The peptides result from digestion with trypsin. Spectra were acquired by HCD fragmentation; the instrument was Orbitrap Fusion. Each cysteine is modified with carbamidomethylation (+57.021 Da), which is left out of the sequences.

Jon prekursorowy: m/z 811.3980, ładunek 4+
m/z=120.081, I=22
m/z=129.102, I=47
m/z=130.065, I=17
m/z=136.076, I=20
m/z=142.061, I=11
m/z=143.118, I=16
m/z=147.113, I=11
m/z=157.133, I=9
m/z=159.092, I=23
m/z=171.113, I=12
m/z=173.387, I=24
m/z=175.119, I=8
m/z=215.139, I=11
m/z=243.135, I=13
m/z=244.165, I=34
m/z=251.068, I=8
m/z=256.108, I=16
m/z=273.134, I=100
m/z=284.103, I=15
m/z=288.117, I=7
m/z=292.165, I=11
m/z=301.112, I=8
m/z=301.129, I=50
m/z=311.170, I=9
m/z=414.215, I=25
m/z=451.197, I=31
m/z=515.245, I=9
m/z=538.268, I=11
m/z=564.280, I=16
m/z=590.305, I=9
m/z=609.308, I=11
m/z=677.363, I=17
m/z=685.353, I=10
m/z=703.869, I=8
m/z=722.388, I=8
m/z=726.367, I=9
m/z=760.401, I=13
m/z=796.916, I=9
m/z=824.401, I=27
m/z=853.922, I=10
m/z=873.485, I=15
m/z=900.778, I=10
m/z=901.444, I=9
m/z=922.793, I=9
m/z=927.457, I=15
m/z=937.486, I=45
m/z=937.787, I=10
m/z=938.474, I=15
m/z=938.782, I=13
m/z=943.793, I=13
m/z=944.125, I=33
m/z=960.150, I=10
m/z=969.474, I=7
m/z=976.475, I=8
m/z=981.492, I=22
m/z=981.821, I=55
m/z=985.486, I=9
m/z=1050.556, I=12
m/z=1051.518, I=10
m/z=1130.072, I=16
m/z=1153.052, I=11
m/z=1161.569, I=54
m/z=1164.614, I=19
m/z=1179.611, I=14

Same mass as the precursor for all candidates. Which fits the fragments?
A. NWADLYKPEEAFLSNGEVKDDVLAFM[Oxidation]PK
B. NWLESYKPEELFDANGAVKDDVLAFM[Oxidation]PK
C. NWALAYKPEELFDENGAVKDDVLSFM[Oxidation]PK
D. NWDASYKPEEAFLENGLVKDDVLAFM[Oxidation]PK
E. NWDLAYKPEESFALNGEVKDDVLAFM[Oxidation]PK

NWLESYKPEELFDANGAVKDDVLAFM[Oxidation]PK, listed as B. Matched fragment ions of the b and y series: 10 for A, 17 for B, 6 for C, 10 for D and 10 for E.

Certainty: 99%
Peak identities: y1 (147.113), y2 (244.165), y4 (538.268), y5 (609.308), y6 (722.388), y9 (1051.518), y10 (1179.611), y10²⁺ (590.305), y13²⁺ (703.869), y16²⁺ (853.922), y17²⁺ (927.457), y21²⁺ (1161.569), y24³⁺ (900.778), y25³⁺ (943.793), y26³⁺ (981.492), b2 (301.129), b3 (414.215), y1-H2O (129.102), y21-NH3²⁺ (1153.052), b2-NH3 (284.103), a2 (273.134), internal AV-CO (143.118), internal AV (171.113), internal LE-CO (215.139), internal LE (243.135), internal YK (292.165), internal DAN (301.112), Imm-F (120.081), Imm-Y (136.076), Imm-W (159.092), y25³⁺ M+1 (944.125), y26³⁺ M+1 (981.821)